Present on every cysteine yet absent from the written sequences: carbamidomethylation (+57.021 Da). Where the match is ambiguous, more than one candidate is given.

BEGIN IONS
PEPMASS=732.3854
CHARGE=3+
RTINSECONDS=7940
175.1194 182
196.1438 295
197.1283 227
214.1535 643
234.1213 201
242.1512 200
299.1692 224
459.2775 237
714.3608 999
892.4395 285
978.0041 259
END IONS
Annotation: 175.1194 [y1], 214.1535 [a2], 242.1512 [b2], 299.1692 [b3], 459.2775 [y3], 714.3608 [y13++], 892.4395 [y16++]
Shortlist: {"QIGLIQDGPEVTIEAGDQRR": "90%"}
PTMs: none | Chemical formula: C92H155N29O33 | Precursor mass error: +0.1 ppm | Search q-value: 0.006

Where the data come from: Field populations of the nitrogen-fixing cyanobacterium Trichodesmium were sampled over a diel cycle in the subtropical Atlantic to follow day-night oscillations of the proteome. Colonies were collected in biological triplicate at several time points, and the study asks how photosynthesis and nitrogen fixation can occur together during the day. The peptides come from proteins digested with trypsin. Recorded on Q Exactive HF.